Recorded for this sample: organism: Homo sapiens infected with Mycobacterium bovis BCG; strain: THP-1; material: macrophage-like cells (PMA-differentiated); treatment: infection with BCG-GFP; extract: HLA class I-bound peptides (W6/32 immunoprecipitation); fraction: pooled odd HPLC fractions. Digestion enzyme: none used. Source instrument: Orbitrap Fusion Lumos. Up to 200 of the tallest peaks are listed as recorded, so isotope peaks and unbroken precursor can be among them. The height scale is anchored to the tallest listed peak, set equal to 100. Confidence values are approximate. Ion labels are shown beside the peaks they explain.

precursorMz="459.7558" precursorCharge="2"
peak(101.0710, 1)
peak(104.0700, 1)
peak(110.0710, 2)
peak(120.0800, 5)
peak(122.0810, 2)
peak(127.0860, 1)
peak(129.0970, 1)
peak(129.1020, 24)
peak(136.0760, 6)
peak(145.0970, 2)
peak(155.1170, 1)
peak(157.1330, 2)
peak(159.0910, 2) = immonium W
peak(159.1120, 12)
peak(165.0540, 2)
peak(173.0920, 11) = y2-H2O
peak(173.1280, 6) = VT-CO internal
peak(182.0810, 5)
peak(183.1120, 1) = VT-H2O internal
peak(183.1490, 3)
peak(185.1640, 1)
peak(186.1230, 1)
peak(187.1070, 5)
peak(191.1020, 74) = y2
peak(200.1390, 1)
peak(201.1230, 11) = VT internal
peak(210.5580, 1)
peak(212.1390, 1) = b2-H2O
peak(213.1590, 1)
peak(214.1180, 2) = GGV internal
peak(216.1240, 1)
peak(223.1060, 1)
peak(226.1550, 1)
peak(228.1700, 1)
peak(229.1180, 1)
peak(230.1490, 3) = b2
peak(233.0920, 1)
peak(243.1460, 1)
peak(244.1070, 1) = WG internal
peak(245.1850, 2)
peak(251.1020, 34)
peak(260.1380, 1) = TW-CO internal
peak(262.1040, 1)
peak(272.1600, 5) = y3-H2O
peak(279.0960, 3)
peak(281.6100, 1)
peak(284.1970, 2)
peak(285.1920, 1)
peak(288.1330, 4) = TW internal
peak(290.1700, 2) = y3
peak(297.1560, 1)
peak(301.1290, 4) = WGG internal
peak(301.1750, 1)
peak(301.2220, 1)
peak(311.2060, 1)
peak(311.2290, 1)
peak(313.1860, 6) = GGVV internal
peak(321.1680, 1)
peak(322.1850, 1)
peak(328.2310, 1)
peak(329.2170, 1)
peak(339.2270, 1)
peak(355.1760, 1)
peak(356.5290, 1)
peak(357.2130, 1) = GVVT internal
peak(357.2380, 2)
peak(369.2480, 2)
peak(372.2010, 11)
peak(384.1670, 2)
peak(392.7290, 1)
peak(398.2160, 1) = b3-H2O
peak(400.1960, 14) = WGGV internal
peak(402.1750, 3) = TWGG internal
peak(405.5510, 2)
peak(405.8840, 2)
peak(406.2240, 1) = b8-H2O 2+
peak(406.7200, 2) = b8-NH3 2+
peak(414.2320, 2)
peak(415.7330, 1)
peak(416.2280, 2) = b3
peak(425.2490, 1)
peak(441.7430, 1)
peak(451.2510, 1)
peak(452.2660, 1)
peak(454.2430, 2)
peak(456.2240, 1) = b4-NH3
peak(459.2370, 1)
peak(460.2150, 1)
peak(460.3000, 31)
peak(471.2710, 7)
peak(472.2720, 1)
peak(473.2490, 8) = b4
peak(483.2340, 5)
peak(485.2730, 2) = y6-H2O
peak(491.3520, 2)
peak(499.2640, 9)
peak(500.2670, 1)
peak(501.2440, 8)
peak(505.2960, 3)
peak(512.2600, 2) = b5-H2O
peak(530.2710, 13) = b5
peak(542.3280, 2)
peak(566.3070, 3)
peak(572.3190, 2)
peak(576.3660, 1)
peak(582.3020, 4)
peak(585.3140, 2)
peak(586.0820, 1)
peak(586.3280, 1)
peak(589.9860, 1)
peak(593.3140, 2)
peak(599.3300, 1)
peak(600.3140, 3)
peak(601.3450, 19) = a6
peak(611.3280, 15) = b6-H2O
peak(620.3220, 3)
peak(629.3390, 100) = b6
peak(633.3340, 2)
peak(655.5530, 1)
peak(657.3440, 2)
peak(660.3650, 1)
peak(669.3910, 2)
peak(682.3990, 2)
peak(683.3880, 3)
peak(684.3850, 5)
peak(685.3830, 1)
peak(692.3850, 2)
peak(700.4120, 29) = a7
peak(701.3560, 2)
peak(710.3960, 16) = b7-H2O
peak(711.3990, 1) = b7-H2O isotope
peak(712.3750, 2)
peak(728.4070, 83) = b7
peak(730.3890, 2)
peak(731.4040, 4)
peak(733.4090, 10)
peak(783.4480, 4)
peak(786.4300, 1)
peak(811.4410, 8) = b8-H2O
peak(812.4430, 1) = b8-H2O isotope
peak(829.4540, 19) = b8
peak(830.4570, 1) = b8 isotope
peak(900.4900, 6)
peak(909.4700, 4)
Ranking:
* KTWGGVVTA (secure, 99%)
Modified residues: none | Formula: C42H67N11O12 | Calculated mass: 917.4971 Da | Precursor mass error: -0.0 ppm | Matched intensity: 60% | Backbone bonds with an ion: 7 of 8 | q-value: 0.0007 | Source protein: Sodium-coupled neutral amino acid transporter 7 (SLC38A7, Q9NVC3) | Precursor neutral mass: 917.497 Da